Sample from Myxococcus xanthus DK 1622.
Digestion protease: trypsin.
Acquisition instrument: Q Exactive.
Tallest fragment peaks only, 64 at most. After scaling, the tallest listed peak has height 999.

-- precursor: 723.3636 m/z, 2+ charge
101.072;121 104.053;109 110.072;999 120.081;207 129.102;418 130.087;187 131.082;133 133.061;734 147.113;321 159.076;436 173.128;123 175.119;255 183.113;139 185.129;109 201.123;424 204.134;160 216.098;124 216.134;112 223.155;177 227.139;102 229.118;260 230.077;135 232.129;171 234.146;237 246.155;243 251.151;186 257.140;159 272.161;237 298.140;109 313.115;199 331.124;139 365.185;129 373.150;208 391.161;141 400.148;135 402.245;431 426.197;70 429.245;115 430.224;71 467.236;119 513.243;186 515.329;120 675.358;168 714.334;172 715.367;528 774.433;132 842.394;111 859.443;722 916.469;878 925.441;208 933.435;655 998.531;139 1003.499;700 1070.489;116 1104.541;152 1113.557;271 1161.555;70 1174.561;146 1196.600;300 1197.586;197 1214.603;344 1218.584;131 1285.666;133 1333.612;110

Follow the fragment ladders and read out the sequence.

The precursor ion (m/z 723.3636, charge 2+) has a neutral mass of 1444.713 Da.

The y series goes from the C-terminus, and its starting value is water plus a proton (19.018):
y1 175.119: +156.101 = R
y2 246.155: +71.036 = A
y(n) 402.245: +156.090 = a gap that may be R, or G + V (this step gives no order)
y(n) 515.329: +113.084 = L/I
y(n) 675.358: +160.029 = C(+57.02)
y(n) 859.443: +184.085 = a gap that may be P + S (this step gives no order)
y(n) 916.469: +57.026 = G
y(n) 1003.499: +87.030 = S
y(n) 1104.541: +101.042 = T
y(n) 1161.555: +57.014 = G
y(n) 1218.584: +57.029 = G
From the last y ion to the whole peptide (MH+): 227.14 = a gap that may be A + R, or L/I + N, or Q + V (this step gives no order)

Sequence with mass gaps: {227.14}GGTSG{184.085}C(cam)L{156.090}AR. I and L are not distinguished.

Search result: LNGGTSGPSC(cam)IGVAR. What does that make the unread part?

LN weighs 227.127, for the gap of 227.14.
PS weighs 184.085, for the gap of 184.085.
GV weighs 156.090, for the gap of 156.090.
Whole peptide: calculated 1444.709 Da, measured 1444.713.

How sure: very high
Assignments: y9 at 916.47 | y8 at 859.44 | y10 at 1003.50 | y4 at 402.25 | y1 at 175.12 | y2 at 246.16 | y6 at 675.36 | y11 at 1104.54 | y13 at 1218.58 | int(GGT) at 216.10 | y5 at 515.33 | y8++ at 430.22 | y12 at 1161.56 | b5-NH3 at 426.20
Looks chimeric with: EVFHPNEVEMSK/2 at m/z 723.34, with y1 at 147.11 | b2 at 229.12 | y2 at 234.15 | y3 at 365.19 | b4 at 513.24 | y8 at 933.44 | y9 at 1070.49